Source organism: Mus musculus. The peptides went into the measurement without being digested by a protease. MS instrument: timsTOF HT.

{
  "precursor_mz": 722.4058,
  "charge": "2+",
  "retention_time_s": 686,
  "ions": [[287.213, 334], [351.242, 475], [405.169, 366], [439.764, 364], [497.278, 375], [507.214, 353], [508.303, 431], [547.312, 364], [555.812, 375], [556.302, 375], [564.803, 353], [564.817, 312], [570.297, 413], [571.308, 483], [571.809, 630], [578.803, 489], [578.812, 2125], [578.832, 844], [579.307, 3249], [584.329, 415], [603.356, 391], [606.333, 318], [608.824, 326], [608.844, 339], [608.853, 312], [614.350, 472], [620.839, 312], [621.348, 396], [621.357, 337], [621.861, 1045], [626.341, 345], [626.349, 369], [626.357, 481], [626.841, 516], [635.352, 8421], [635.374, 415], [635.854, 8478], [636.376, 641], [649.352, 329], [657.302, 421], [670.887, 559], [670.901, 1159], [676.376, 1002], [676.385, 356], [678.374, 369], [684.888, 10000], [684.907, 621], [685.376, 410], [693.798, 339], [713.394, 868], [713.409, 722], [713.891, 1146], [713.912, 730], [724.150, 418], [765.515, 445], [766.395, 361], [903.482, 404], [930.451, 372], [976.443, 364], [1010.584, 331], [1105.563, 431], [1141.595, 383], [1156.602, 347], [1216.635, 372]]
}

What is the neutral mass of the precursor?
The m/z less the proton mass (1.00728), all multiplied by 2, is 1442.797 Da.

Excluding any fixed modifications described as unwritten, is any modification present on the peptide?
No modification to report.

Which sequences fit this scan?
KVLKSHGQDYLVG
How sure: 99%

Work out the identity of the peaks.
b12 2+ = 684.888; b11 2+ isotope = 635.854; b11 2+ = 635.352; b10 2+ = 578.812; precursor-NH3 2+ = 713.891; b12-NH3 2+ = 676.376; precursor-H2O 2+ = 713.394; b11-NH3 2+ = 626.841; b10-NH3 2+ = 570.297; b9 2+ = 497.278; y11 = 1216.635; b11-H2O 2+ = 626.349; b8 2+ = 439.764; b10 = 1156.602; y12-H2O 2+ = 649.352; y11 2+ = 608.824